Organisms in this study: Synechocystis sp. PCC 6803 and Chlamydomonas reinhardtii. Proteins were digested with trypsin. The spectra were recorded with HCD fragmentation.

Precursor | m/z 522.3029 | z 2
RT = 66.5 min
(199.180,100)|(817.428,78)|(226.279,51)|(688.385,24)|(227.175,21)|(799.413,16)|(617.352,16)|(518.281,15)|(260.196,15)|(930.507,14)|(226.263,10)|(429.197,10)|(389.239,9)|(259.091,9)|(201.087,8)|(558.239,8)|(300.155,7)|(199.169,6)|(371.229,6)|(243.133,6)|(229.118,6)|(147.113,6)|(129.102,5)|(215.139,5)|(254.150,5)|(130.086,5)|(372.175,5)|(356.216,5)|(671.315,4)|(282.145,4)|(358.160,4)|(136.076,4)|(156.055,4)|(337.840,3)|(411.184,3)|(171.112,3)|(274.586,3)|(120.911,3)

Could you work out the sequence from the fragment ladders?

The precursor appears at m/z 522.3029 with charge 2+; its neutral mass is 1042.591 Da.

The y-ion series, read from the C-terminus, with a start of 19.018 (water plus a proton):
y1 147.113: +128.095 = K
y2 260.196: +113.083 = L/I
y3 389.239: +129.043 = E
y4 518.281: +129.042 = E
y5 617.352: +99.071 = V
y6 688.385: +71.033 = A
y7 817.428: +129.043 = E
y8 930.507: +113.079 = L/I
What remains between the final y ion and the whole peptide (MH+)? 113.09 = L/I

From the N-terminus, the b series, with one proton (1.007) as its origin:
b2 227.175: +226.168 = tentatively L/I + L/I
b3 356.216: +129.041 = E

The sequence assigned to this spectrum is LIEAVEELK, and its computed mass is 1042.591 Da. Telling L from I takes more than these masses.

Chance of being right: 99%
Labelled peaks: 147.11 [y1 +K]; 260.20 [y2 +L]; 389.24 [y3 +E]; 518.28 [y4 +E]; 617.35 [y5 +V]; 688.39 [y6 +A]; 817.43 [y7 +E]; 930.51 [y8 +I]; 227.18 [b2 +LI]; 356.22 [b3 +E]; 129.10 [y1-H2O]; 130.09 [y1-NH3]; 371.23 [y3-H2O]; 799.41 [y7-H2O]; 199.18 [a2]; 171.11 [internal AV]; 201.09 [internal EA]; 215.14 [internal IE-CO]; 229.12 [internal VE]; 243.13 [internal IE]; 259.09 [internal EE]; 282.15 [internal EAV-H2O]; 300.16 [internal EAV]; 358.16 [internal VEE]; 372.18 [internal EEL]; 429.20 [internal EAVE]